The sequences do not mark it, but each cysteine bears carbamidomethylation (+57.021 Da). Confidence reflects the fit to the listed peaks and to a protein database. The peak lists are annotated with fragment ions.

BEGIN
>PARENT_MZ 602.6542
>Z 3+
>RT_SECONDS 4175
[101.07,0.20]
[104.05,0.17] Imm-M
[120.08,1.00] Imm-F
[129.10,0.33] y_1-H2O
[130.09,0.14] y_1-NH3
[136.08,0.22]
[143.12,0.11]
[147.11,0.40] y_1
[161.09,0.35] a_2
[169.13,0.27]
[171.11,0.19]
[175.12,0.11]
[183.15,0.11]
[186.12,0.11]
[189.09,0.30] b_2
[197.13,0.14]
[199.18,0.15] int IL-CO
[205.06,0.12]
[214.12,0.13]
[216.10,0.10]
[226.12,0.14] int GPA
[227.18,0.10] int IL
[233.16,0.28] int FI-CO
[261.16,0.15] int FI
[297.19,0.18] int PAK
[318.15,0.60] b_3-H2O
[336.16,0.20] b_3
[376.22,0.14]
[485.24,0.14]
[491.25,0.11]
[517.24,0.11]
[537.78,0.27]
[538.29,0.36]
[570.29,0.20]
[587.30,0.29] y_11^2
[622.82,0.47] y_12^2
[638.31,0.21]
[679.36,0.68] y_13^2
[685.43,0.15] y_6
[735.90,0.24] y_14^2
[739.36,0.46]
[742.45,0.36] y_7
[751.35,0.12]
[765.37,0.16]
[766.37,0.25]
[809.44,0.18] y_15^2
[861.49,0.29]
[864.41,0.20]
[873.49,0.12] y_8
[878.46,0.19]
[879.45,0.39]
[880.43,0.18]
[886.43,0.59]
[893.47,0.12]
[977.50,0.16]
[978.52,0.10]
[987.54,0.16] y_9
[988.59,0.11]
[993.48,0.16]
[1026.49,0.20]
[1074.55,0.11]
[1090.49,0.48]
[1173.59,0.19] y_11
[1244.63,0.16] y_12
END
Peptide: TSFILAGENMGPAKLEK
Chance of being right: 0.99
Precursor error: +0.8 ppm | Explained intensity: 50% | Protein's organism: Bacteroides intestinalis | Measured neutral mass: 1804.941 Da
Probable second peptide in the scan: IGM(ox)FTFDTQK, charge 2, m/z 602.29; its peaks: b_2 171.11, y_3 376.22, y_4 491.25, y_5 638.31, y_6 739.36, y_7 886.43, y_9 1090.49

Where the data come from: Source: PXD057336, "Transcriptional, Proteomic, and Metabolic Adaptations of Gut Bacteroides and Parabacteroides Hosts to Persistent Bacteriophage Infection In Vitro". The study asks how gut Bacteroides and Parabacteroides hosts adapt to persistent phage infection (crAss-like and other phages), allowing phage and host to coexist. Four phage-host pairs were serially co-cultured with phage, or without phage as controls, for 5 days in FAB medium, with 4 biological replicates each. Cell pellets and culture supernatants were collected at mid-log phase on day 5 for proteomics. Enzyme used for proteolysis: trypsin. Instrument: Orbitrap Exploris 480, HCD.